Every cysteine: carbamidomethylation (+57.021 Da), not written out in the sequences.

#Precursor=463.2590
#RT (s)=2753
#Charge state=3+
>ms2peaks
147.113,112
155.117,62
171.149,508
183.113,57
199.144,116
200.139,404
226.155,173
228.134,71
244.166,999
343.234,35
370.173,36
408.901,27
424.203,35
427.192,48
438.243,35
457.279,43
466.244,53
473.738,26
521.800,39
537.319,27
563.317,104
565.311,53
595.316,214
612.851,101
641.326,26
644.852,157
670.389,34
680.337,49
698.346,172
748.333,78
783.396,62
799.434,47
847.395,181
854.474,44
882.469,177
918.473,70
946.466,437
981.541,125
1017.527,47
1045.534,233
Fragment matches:
147.11: y1
244.17: y2
343.23: y3
457.28: y8 2+
521.80: y9 2+
595.32: y10 2+
644.85: y11 2+
199.14: b2
946.47: b8
473.74: b8 2+
1045.53: b9
226.16: y2-H2O
563.32: y10-CH4SO 2+
612.85: y11-CH4SO 2+
882.47: b8-CH4SO
981.54: b9-CH4SO
171.15: a2
918.47: a8
Sequence: VVM[Oxidation]ELRSDVVPK - secure, 99%
Modified residues: oxidation on M3
Theoretical neutral mass: 1386.7541 Da
Explained intensity: 69%
Backbone bonds with an ion: 8 of 11

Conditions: Organisms in this study: Ramazzottius varieornatus and Hypsibius exemplaris. Conditions of this sample: material: storage cells; treatment: starved 48 h. Peptides were produced with trypsin as the protease. The peptide ions were fragmented by HCD; the mass spectrometer was Orbitrap Exploris 480.